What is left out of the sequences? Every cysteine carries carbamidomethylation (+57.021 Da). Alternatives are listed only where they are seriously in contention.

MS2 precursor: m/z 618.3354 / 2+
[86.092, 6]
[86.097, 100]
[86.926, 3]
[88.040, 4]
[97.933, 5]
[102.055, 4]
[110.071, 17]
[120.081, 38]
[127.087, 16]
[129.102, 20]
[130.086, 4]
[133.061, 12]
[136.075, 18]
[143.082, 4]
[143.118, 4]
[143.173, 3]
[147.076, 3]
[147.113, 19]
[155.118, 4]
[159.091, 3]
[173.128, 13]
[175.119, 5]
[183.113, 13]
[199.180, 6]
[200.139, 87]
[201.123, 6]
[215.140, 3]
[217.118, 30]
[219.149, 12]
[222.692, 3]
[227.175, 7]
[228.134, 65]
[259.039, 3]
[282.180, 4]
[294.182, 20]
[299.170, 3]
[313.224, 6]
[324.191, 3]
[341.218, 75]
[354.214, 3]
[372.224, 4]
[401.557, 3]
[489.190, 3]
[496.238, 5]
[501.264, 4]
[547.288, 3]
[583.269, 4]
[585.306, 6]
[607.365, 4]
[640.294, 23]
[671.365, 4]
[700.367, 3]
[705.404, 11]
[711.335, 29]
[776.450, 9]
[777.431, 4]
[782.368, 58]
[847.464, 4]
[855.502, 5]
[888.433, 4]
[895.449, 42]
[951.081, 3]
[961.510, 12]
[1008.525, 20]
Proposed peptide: NLLLAAGSSDFK
Probability: 99%
Other candidates: nothing close
Elemental formula: C55H90N14O18; Monoisotopic mass: 1234.6558 Da; Mass error: +0.4 ppm; Cleavages seen: 9 of 11; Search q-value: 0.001; Protein's organism: Nematostella vectensis; Precursor neutral mass: 1234.656 Da; Cleavage: one end was not made by the enzyme; Residues whose order the peaks leave open: N1-L2, S9-D10
Fragment assignments: immonium L/I = 86.097, immonium D = 88.040, immonium F = 120.081, y1-H2O = 129.102, y1-NH3 = 130.086, internal AA = 143.082, y1 = 147.113, internal LL-CO = 199.180, a2 = 200.139, internal LL = 227.175, b2 = 228.134, y2 = 294.182, a3 = 313.224, b3-NH3 = 324.191, b3 = 341.218, y4 = 496.238, y5 = 583.269, y6 = 640.294, y7 = 711.335, y8 = 782.368, y9 = 895.449, y10 = 1008.525

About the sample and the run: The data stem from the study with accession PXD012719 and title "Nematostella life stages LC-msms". Source species: Nematostella vectensis. The protease here was trypsin. Instrument: Q Exactive; fragmentation: HCD.